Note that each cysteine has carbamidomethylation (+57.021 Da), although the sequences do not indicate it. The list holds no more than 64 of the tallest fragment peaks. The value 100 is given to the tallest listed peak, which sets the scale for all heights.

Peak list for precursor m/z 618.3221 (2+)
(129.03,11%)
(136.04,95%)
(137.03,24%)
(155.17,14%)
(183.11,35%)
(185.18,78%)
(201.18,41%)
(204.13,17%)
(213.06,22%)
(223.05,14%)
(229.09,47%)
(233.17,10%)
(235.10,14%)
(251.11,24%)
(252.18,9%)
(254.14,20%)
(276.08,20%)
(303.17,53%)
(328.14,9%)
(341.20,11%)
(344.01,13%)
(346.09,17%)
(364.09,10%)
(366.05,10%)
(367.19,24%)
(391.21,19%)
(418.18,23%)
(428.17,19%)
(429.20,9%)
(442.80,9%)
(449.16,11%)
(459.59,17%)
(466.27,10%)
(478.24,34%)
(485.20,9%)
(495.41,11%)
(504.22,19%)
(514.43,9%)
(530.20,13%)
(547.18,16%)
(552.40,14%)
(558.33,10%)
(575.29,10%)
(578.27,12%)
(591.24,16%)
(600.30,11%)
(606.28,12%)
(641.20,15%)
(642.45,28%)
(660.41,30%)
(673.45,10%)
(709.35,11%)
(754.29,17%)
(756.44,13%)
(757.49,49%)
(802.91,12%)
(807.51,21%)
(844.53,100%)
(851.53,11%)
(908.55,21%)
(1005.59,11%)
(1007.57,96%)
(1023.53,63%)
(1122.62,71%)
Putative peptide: LDYSDFQIVK[Label:13C(6)15N(2)]
Confidence: high
Mods: a heavy SILAC label on K10
Bonds covered: 9 of 9
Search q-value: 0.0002
Organism: Homo sapiens
What each peak is:
(129.03,11%) n/a
(136.04,95%) Imm-Y
(137.03,24%) n/a
(155.17,14%) y1
(183.11,35%) n/a
(185.18,78%) n/a
(201.18,41%) a2
(204.13,17%) n/a
(213.06,22%) n/a
(223.05,14%) n/a
(229.09,47%) b2
(233.17,10%) n/a
(235.10,14%) n/a
(251.11,24%) n/a
(252.18,9%) n/a
(254.14,20%) y2
(276.08,20%) n/a
(303.17,53%) n/a
(328.14,9%) n/a
(341.20,11%) n/a
(344.01,13%) n/a
(346.09,17%) n/a
(364.09,10%) n/a
(366.05,10%) n/a
(367.19,24%) y3
(391.21,19%) n/a
(418.18,23%) n/a
(428.17,19%) n/a
(429.20,9%) n/a
(442.80,9%) n/a
(449.16,11%) n/a
(459.59,17%) n/a
(466.27,10%) n/a
(478.24,34%) n/a
(485.20,9%) n/a
(495.41,11%) y4
(504.22,19%) n/a
(514.43,9%) n/a
(530.20,13%) n/a
(547.18,16%) n/a
(552.40,14%) n/a
(558.33,10%) n/a
(575.29,10%) n/a
(578.27,12%) n/a
(591.24,16%) n/a
(600.30,11%) n/a
(606.28,12%) n/a
(641.20,15%) n/a
(642.45,28%) y5
(660.41,30%) n/a
(673.45,10%) n/a
(709.35,11%) n/a
(754.29,17%) n/a
(756.44,13%) n/a
(757.49,49%) y6
(802.91,12%) n/a
(807.51,21%) n/a
(844.53,100%) y7
(851.53,11%) n/a
(908.55,21%) n/a
(1005.59,11%) n/a
(1007.57,96%) y8
(1023.53,63%) n/a
(1122.62,71%) y9

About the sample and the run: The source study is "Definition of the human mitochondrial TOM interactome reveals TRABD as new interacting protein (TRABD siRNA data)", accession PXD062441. The sample was prepared from Homo sapiens. Conditions of this sample: strain: HEK293 Flp-In T-REx; material: whole cell lysate; medium: SILAC DMEM high glucose with 10% dialyzed FBS; time: 72 h after siRNA transfection; silac mix: TRABD siRNA versus non-targeting siRNA. Digested with trypsin. Instrument: Orbitrap Ascend; fragmentation: HCD. Fragment m/z values are accurate only to about 0.5.